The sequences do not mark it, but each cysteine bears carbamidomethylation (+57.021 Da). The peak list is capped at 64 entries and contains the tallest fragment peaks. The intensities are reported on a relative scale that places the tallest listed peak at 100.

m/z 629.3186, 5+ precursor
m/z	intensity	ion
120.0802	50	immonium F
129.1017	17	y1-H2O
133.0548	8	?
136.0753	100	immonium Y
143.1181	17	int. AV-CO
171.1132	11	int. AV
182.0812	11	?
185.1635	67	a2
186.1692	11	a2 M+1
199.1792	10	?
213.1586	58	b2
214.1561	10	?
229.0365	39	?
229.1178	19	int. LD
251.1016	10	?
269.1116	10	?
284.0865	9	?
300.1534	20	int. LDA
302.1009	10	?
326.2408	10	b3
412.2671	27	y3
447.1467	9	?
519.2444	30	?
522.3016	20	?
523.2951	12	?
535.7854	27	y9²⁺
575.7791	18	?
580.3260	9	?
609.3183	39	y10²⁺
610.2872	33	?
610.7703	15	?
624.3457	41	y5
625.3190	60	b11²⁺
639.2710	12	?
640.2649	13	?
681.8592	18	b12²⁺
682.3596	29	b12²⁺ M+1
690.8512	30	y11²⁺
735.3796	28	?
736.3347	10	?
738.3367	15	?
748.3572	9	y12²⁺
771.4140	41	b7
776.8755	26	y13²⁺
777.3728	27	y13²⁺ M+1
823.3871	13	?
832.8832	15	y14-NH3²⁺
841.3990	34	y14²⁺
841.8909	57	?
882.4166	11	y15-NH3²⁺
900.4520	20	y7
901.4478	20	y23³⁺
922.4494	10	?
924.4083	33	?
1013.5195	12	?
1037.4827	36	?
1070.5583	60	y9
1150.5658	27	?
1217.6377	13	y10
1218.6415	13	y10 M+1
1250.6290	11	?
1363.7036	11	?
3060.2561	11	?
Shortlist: {"VLLDAVCNHLNLVEGDYFGLEFPDHKK": "high"}
Bonds covered: 15 of 26 | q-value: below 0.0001 | From protein: FERM, ARHGEF and pleckstrin domain-containing protein 1 (FARP1, Q9Y4F1) | Species: Homo sapiens | Measured neutral mass: 3141.557 Da | Order not fixed by the main ion series: V1-L2, A5-C7, N8-N11, G19-L20, E21-F22, P23-D24, H25-K27

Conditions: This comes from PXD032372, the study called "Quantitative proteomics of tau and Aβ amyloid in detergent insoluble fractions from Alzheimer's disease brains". The sample was prepared from Homo sapiens. The sample: material: frontal cortex; clinical group: Alzheimer's disease. The enzyme used for digestion was trypsin. Spectra were acquired by HCD fragmentation; the instrument was Orbitrap Eclipse.